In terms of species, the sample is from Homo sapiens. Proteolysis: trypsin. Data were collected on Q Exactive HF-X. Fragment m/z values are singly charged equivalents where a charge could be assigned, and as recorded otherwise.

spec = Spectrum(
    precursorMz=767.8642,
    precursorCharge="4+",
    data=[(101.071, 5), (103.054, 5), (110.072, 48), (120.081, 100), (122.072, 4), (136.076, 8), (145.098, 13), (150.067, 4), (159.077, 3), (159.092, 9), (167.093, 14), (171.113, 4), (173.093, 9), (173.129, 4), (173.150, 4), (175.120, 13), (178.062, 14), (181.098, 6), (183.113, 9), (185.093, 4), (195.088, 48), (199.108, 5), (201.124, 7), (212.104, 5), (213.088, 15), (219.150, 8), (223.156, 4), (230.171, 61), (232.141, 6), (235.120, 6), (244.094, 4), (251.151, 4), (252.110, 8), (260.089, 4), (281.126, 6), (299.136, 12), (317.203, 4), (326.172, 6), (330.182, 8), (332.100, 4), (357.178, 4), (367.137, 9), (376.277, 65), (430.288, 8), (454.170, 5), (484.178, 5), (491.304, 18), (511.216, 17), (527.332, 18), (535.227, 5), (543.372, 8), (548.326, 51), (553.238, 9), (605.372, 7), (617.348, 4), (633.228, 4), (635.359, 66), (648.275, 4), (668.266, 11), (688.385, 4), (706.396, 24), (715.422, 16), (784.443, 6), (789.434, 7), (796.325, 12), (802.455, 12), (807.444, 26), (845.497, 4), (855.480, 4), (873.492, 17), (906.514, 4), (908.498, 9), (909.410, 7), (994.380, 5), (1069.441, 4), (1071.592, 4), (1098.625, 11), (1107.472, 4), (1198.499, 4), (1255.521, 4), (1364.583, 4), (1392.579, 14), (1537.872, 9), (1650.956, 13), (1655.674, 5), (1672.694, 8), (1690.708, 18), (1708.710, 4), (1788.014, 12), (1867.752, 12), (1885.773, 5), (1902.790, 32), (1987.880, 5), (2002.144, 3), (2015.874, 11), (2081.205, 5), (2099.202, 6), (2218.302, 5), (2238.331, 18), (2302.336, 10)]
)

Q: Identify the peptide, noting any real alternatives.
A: GHGDSVDQLC(+57.02)WHPSNPDLFVTASGDK(+229.16)
Confidence in the match: high, 99%

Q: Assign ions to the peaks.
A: {"immonium F": 120.081, "y(4)": 635.359, "y(1)": 376.277, "cleaved tag": 230.171, "y(3)": 548.326, "immonium H": 110.072, "b(2)": 195.088, "b(17)": 1902.790, "y(6)": 807.444, "y(5)": 706.396, "b(15)": 1690.708, "y(2)": 491.304, "PSNPD internal": 511.216, "PD internal": 213.088, "a(2)": 167.093, "b(12)": 1392.579, "TA-CO internal": 145.098, "PSN internal": 299.136, "b(8)": 796.325, "b(18)": 2015.874, "b(7)": 668.266, "immonium W": 159.092, "TA internal": 173.093, "b(6)": 553.238, "VT-H2O internal": 183.113, "b(4)": 367.137, "b(15)-H2O": 1672.694, "b(3)": 252.110, "VT internal": 201.124, "y(6)-H2O": 789.434, "b(9)": 909.410, "PSN-H2O internal": 281.126, "PDL internal": 326.172, "HP internal": 235.120, "b(17)-NH3": 1885.773, "C(+57.02)WH internal": 484.178, "NP internal": 212.104, "immonium Q": 101.071, "b(5)": 454.170, "b(10)²⁺": 535.227, "a(18)": 1987.880, "y(5)-H2O": 688.385, "b(11)": 1255.521, "a(12)": 1364.583, "PS internal": 185.093, "y(7)": 906.514, "DQL internal": 357.178, "GDS internal": 260.089, "b(10)": 1069.441, "VT-CO internal": 173.129, "DQ internal": 244.094, "y(4)-H2O": 617.348, "AS internal": 159.077}

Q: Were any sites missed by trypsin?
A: There are none.